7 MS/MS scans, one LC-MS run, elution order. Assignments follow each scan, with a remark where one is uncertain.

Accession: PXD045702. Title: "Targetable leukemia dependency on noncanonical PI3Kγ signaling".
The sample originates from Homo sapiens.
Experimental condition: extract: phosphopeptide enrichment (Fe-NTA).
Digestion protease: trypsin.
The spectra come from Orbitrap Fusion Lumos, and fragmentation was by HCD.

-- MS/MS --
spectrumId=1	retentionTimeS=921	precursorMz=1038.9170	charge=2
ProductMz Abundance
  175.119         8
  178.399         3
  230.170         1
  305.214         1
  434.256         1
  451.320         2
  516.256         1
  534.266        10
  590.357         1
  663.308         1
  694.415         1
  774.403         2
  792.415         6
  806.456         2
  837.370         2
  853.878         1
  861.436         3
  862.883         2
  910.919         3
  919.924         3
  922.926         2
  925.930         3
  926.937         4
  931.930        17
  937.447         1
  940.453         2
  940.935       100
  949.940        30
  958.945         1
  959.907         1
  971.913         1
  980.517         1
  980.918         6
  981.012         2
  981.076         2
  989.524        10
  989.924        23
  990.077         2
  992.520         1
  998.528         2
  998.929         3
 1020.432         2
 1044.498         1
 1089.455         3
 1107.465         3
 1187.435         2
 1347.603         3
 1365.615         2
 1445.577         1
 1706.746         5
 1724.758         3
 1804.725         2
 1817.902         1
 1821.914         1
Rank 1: [TMTpro]-ERSDS[Phospho]GGS[Phospho]SSEPFDR
Probability: 0.75
Lower-ranked matches: [TMTpro]-ERS[Phospho]DSGGS[Phospho]SSEPFDR (confidence 0.10); [TMTpro]-ERSDS[Phospho]GGSSS[Phospho]EPFDR (confidence 0.05)
The doubt is over which residue is modified.
Protein: Protein PRRC2A (PRRC2A, P48634)
Organism: Homo sapiens
Neutral mass: 2075.819 Da
Annotation (top candidate): 175.12 [y(1)], 305.21 [intact tag], 434.26 [b(1)], 516.26 [y(4)-H2O], 534.27 [y(4)], 590.36 [b(2)], 663.31 [y(5)], 774.40 [b(4)-H2O], 792.42 [b(4)], 837.37 [y(7)], 861.44 [b(5)-H3PO4], 989.92 [precursor-H3PO4++], 1020.43 [y(10)-H3PO4], 1187.44 [y(11)-H3PO4], 1445.58 [b(11)-H3PO4], 1804.73 [b(14)-H3PO4]

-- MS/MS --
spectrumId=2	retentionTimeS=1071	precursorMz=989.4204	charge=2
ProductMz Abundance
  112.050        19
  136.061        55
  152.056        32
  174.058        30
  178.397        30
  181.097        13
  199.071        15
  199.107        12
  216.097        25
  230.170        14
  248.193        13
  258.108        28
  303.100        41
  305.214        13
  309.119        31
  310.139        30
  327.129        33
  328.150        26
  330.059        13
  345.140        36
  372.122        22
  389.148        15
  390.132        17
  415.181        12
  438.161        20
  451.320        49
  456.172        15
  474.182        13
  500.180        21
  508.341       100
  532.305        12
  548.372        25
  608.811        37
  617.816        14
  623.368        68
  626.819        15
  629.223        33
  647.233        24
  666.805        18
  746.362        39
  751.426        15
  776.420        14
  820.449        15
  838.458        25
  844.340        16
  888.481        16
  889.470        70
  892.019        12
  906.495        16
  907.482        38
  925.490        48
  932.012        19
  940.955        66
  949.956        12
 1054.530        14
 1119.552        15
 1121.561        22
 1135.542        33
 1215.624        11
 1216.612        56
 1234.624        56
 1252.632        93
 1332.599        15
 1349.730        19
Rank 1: [Acetyl]-MESQEPTESS[Phospho]QNGK[TMTpro]
Probability: 0.55
Lower-ranked matches: [Acetyl]-MESQEPTES[Phospho]SQNGK[TMTpro] (confidence 0.40)
The doubt is over which residue is modified.
Protein: ADP-sugar pyrophosphatase (NUDT5, Q9UKK9)
Organism: Homo sapiens
Neutral mass: 1976.826 Da
Annotation (top candidate): 174.06 [b(1)], 303.10 [b(2)], 305.21 [intact tag], 372.12 [b(3)-H2O], 390.13 [b(3)], 451.32 [y(1)], 500.18 [b(4)-H2O], 508.34 [y(2)], 629.22 [b(5)-H2O], 647.23 [b(5)], 906.50 [y(6)-H3PO4]

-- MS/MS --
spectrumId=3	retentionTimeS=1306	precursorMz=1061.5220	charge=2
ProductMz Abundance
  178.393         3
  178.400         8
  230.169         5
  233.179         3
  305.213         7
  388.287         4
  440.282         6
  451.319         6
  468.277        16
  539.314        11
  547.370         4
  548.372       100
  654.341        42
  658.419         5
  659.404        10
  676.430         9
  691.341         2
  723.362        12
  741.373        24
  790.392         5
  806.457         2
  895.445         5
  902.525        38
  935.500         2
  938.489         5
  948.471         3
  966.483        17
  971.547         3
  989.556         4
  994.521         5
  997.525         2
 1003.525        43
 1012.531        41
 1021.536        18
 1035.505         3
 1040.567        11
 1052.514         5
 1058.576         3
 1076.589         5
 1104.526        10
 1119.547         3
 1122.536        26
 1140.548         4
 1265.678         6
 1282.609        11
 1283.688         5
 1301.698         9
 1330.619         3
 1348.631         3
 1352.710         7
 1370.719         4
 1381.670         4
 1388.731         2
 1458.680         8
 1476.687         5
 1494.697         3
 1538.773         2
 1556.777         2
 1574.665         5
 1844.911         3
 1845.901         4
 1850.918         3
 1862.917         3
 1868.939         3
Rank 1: [TMTpro]-YADSPGAS[Phospho]SPEQPK[TMTpro]
Probability: 0.75
Lower-ranked matches: [TMTpro]-YADSPGASS[Phospho]PEQPK[TMTpro] (confidence 0.25)
The doubt is over which residue is modified.
Protein: ETS-related transcription factor Elf-1 (ELF1, P32519)
Organism: Homo sapiens
Neutral mass: 2121.029 Da
Annotation (top candidate): 305.21 [intact tag], 440.28 [a(1)], 451.32 [y(1)], 468.28 [b(1)], 539.31 [b(2)], 548.37 [y(2)], 654.34 [b(3)], 658.42 [y(3)-H2O], 659.40 [y(3)-NH3], 676.43 [y(3)], 691.34 [y(10)++], 723.36 [b(4)-H2O], 741.37 [b(4)], 895.45 [b(6)], 902.53 [y(5)], 938.49 [a(7)], 948.47 [b(7)-H2O], 966.48 [b(7)], 971.55 [y(6)-H2O], 989.56 [y(6)], 1012.53 [precursor-H3PO4++], 1035.51 [b(8)-H3PO4], 1052.51 [precursor-H2O++], 1058.58 [y(7)-H3PO4], 1122.54 [b(9)-H3PO4], 1283.69 [y(10)-H3PO4], 1348.63 [b(11)-H3PO4], 1370.72 [y(11)-H3PO4], 1381.67 [y(10)], 1476.69 [b(12)-H3PO4], 1556.78 [y(13)-H3PO4], 1574.67 [b(12)]

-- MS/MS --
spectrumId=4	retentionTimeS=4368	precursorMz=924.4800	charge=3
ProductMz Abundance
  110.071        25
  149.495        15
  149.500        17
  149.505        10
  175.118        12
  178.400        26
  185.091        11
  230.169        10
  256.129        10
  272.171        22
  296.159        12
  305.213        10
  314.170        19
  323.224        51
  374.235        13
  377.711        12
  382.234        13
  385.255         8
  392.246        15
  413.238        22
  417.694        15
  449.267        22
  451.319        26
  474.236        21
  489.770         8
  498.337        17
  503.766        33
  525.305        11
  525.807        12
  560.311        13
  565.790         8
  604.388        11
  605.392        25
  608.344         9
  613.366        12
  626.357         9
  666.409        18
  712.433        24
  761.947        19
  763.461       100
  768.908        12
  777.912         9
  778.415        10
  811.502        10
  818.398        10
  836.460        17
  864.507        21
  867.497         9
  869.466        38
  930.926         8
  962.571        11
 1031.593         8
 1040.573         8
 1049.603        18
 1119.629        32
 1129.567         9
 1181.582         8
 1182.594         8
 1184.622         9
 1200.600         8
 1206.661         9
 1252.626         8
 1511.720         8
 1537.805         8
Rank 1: [TMTpro]-SPHQLLS[Phospho]PSSFSPSATPSQK[TMTpro]
Probability: 0.98
Lower-ranked matches: -
Mods: a TMTpro tag on the N-terminus, phosphorylation on S7 and a TMTpro tag on K20
Precursor mass error: -0.2 ppm
Protein: DNA polymerase alpha subunit B (POLA2, Q14181)
Organism: Homo sapiens
Neutral mass: 2770.418 Da
Annotation: 110.07 [immonium H], 256.13 [int. PSA], 305.21 [intact tag], 377.71 [b(4)++], 382.23 [y(4)++], 392.25 [b(1)], 451.32 [y(1)], 525.31 [b(7)-H3PO4++], 525.81 [b(7)-H3PO4++ iso1], 608.34 [b(3)-H2O], 626.36 [b(3)], 666.41 [y(3)], 763.46 [y(4)], 777.91 [b(12)-H3PO4++], 778.42 [b(12)-H3PO4++ iso1], 864.51 [y(5)], 867.50 [b(5)], 962.57 [b(6)-H2O], 1049.60 [b(7)-H3PO4], 1119.63 [y(8)], 1129.57 [b(7)-H2O], 1181.58 [y(19)-H2O++], 1206.66 [y(9)]

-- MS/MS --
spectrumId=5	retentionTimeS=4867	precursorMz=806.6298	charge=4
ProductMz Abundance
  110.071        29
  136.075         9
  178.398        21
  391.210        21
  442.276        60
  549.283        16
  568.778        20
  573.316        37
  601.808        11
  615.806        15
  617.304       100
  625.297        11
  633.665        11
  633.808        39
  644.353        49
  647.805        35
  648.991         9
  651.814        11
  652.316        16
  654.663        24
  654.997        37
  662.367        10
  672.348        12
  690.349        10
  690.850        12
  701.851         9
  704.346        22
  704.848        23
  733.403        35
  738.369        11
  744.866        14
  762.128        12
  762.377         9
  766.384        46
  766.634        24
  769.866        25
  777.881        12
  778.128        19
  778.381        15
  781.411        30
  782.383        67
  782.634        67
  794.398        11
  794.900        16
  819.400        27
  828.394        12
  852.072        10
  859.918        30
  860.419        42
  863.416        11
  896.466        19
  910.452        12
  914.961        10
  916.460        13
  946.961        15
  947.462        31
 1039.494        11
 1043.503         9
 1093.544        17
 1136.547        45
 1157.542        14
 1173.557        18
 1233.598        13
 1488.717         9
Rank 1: [TMTpro]-EDLAYM[Oxidation]NHIMVSVS[Phospho]PPEEHAMPIGR
Probability: 0.98
Lower-ranked matches: -
Mods: a TMTpro tag on the N-terminus, oxidation on M6 and phosphorylation on S14
Precursor mass error: +0.8 ppm
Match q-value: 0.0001
Protein: Transcription factor ETV6 (ETV6, P41212)
Organism: Homo sapiens
Neutral mass: 3222.490 Da
Annotation: 110.07 [immonium H], 136.08 [immonium Y], 391.21 [y(7)++], 442.28 [y(4)], 549.28 [b(2)], 568.78 [y(10)++], 573.32 [y(5)], 617.30 [y(11)++], 644.35 [y(6)], 647.81 [b(8)++], 651.81 [y(12)-H3PO4++], 652.32 [y(12)-H3PO4++ iso1], 662.37 [b(3)], 704.35 [b(9)++], 704.85 [b(9)++ iso1], 733.40 [b(4)], 744.87 [y(14)-H3PO4++], 769.87 [b(10)++], 781.41 [y(7)], 794.40 [y(15)-H3PO4++], 794.90 [y(15)-H3PO4++ iso1], 819.40 [b(11)++], 859.92 [y(16)-H3PO4++], 860.42 [y(16)-H3PO4++ iso1], 896.47 [b(5)], 910.45 [y(8)], 916.46 [y(17)-H3PO4++], 946.96 [b(14)-H3PO4++], 947.46 [b(14)-H3PO4++ iso1], 1039.49 [y(9)], 1043.50 [b(6)], 1093.54 [b(7)-CH4SO], 1136.55 [y(10)], 1157.54 [b(7)], 1233.60 [y(11)], 1488.72 [y(14)-H3PO4]

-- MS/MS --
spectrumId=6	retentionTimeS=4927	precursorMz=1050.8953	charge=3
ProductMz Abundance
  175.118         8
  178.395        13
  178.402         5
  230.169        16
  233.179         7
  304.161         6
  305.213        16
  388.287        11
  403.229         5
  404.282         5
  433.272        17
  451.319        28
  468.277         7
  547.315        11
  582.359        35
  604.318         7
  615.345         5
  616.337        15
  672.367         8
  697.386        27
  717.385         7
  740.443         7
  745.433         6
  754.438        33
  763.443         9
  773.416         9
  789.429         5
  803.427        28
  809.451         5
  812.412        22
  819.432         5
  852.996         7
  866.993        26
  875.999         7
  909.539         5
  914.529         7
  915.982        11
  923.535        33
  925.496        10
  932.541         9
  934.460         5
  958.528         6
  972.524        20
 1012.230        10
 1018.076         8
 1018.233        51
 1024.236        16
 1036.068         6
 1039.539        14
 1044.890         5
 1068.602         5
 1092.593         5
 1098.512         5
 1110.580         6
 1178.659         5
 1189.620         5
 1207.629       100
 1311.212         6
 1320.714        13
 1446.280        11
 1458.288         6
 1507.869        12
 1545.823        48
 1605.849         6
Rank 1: [TMTpro]-QNS[Phospho]TSLTGK[TMTpro]PGALPANLDDMK[TMTpro]
Probability: 0.75
Lower-ranked matches: [TMTpro]-QNSTS[Phospho]LTGK[TMTpro]PGALPANLDDMK[TMTpro] (confidence 0.10); [TMTpro]-QNST[Phospho]SLTGK[TMTpro]PGALPANLDDMK[TMTpro] (confidence 0.10)
The doubt is over which residue is modified.
Protein: Myocardin-related transcription factor A (MRTFA, Q969V6)
Organism: Homo sapiens
Neutral mass: 3149.664 Da
Annotation (top candidate): 305.21 [intact tag], 433.27 [b(1)], 451.32 [y(1)], 547.32 [b(2)], 582.36 [y(2)], 604.32 [y(8)++], 616.34 [b(3)-H3PO4], 697.39 [y(3)], 717.39 [b(4)-H3PO4], 754.44 [b(9)-H3PO4++], 773.42 [y(12)++], 803.43 [b(9)++], 812.41 [y(4)], 866.99 [b(12)-H3PO4++], 915.98 [b(12)++], 923.54 [b(13)-H3PO4++], 925.50 [y(5)], 972.52 [b(13)++], 1018.08 [y(14)++], 1018.23 [precursor-H3PO4+++], 1039.54 [y(6)], 1044.89 [precursor-H2O+++], 1068.60 [y(15)++], 1098.51 [b(7)-H2O], 1110.58 [y(7)], 1178.66 [b(18)-H3PO4++], 1189.62 [y(8)-H2O], 1207.63 [y(8)], 1320.71 [y(9)], 1507.87 [b(9)-H3PO4], 1545.82 [y(12)], 1605.85 [b(9)]

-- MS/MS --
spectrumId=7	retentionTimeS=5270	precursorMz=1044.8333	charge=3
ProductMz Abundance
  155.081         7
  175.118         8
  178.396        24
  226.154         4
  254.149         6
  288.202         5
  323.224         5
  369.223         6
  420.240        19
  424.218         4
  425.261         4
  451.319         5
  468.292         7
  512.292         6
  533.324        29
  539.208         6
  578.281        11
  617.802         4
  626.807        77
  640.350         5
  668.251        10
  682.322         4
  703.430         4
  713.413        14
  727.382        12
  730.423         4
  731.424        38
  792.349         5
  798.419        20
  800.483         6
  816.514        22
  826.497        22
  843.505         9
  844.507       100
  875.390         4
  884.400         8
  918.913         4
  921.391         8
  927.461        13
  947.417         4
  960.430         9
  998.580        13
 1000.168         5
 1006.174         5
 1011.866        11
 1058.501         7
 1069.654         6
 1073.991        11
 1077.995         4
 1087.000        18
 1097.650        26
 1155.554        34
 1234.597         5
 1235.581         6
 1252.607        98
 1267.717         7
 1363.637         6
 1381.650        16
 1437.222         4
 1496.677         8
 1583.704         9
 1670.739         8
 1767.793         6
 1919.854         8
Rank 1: [TMTpro]-DLPTIPGVTS[Phospho]PSSDEPPMEASQSHLR
Probability: 0.98
Lower-ranked matches: -
Mods: a TMTpro tag on the N-terminus and phosphorylation on S10
Precursor mass error: -0.8 ppm
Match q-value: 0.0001
Protein: Eukaryotic translation initiation factor 4E-binding protein 1 (EIF4EBP1, Q13541)
Organism: Homo sapiens
Neutral mass: 3131.478 Da
Annotation: 155.08 [int. PG], 175.12 [y(1)], 254.15 [int. PGV], 288.20 [y(2)], 420.24 [b(1)], 425.26 [y(3)], 512.29 [y(4)], 533.32 [b(2)], 578.28 [y(10)++], 617.80 [y(11)-H2O++], 626.81 [y(11)++], 640.35 [y(5)], 682.32 [y(12)-H2O++], 703.43 [a(4)], 713.41 [b(4)-H2O], 727.38 [y(6)], 731.42 [b(4)], 792.35 [y(14)++], 798.42 [y(7)], 816.51 [a(5)], 826.50 [b(5)-H2O], 844.51 [b(5)], 875.39 [y(16)-H2O++], 884.40 [y(16)++], 918.91 [y(17)-H3PO4++], 927.46 [y(8)], 998.58 [b(7)], 1058.50 [y(9)], 1069.65 [a(8)], 1097.65 [b(8)], 1155.55 [y(10)], 1234.60 [y(11)-H2O], 1235.58 [y(11)-NH3], 1252.61 [y(11)], 1267.72 [b(10)-H3PO4], 1363.64 [y(12)-H2O], 1381.65 [y(12)], 1496.68 [y(13)], 1583.70 [y(14)], 1670.74 [y(15)], 1767.79 [y(16)]